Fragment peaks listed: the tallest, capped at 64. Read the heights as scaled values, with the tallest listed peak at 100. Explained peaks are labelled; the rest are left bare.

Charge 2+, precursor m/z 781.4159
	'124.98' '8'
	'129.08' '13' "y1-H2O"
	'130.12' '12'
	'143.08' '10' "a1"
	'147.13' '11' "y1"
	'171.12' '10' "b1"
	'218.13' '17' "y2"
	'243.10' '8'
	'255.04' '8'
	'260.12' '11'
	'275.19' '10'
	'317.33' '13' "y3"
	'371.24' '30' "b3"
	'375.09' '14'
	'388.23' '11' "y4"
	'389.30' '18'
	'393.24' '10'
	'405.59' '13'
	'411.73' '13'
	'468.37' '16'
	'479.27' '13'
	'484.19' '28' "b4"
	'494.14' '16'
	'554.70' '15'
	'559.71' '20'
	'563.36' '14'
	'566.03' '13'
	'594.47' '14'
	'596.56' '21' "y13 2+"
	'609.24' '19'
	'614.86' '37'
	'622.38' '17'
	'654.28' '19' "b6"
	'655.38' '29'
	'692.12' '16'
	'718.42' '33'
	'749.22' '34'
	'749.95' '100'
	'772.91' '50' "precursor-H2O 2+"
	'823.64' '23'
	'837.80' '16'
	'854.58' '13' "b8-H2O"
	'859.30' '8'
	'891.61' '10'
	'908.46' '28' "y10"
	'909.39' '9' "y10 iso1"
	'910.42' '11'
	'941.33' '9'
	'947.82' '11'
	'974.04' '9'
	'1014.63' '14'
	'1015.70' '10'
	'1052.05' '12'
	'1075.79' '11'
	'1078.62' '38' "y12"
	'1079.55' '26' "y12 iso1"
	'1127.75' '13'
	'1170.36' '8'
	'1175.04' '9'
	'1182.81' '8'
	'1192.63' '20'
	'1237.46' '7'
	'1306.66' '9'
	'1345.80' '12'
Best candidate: (+42.01)-KAEIGIAM(+15.99)GSGTAVAK
Assignment confidence: 50%
Alternatives: K(+42.01)AEIGIAM(+15.99)GSGTAVAK, probability 30%
The fragments leave the site open.
Precursor neutral mass: 1560.817 Da

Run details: The sample analysed here came from Danio rerio. Recorded for this sample: material: extracellular vesicles. Cleavage enzyme: trypsin. Setup: LTQ Orbitrap, HCD. Expect fragment mass errors of up to 0.5 m/z.